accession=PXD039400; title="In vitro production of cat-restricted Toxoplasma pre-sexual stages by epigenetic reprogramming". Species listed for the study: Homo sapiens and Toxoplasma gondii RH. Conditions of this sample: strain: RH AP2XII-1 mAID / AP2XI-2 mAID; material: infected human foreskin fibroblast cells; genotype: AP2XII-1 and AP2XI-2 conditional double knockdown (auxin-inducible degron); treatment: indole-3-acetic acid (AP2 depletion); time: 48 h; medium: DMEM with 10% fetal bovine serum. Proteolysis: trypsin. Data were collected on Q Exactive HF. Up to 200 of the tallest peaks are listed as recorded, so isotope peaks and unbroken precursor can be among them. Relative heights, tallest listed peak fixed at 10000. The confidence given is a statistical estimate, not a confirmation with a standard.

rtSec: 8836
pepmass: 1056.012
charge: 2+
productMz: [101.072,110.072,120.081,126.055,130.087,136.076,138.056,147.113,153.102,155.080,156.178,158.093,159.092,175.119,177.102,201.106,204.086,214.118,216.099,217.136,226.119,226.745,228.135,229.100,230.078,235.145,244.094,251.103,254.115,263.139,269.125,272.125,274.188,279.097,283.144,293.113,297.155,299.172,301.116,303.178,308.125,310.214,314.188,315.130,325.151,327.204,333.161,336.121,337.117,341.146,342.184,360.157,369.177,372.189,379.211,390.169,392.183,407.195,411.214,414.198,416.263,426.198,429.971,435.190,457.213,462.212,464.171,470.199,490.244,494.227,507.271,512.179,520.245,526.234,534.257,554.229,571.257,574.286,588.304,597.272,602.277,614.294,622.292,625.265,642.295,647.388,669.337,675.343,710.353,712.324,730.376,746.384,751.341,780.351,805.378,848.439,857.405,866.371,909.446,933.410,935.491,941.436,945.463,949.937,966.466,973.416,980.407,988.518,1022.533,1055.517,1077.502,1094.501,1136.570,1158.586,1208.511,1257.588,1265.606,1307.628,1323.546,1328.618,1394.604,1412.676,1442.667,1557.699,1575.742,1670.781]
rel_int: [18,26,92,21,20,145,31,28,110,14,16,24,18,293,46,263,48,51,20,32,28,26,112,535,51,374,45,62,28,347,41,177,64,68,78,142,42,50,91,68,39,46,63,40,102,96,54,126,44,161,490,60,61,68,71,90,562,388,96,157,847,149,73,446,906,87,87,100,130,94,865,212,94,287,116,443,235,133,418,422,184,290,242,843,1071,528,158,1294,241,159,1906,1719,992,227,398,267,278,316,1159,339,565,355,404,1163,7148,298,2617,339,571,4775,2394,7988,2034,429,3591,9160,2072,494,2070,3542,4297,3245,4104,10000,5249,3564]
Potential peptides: {"LVPMIDNAYQGYASGDLQR": "probable"}
Modifications: none; Monoisotopic mass: 2110.0153 Da; Explained intensity: 47%; Order not shown by the fragments: L1-V2, Y9-Q10, S14-D16
What each peak is:
y14: 1557.699
y11: 1257.588
y9: 966.466
y13: 1442.667
y15: 1670.781
y12: 1328.618
y10-17: 1077.502
y7: 746.384
y6: 675.343
y17^2: 949.937
y8: 909.446
int PMIDNA: 642.295
int PMID: 457.213
y3: 416.263
int PM: 229.100
int PMI: 342.184
y17-17^2: 941.436
y1: 175.119
int PM-28: 201.106
int PMIDN: 571.257
int IDNA: 414.198
immonium Y: 136.076
int DNA: 301.116
y2: 303.178
int MID: 360.157
int DN: 230.078
b3: 310.214
y1-17: 158.093
int ASG: 216.099
immonium Q: 101.072
Probably co-isolated: VGDYVYFENSSSNPYLVR/2 at m/z 1055.00, with b3 272.125, y2 274.188, b4 435.190, b5 534.257, y5 647.388, y8 935.491, y9 1022.533, y10 1136.570, y11 1265.606, y12 1412.676, y13 1575.742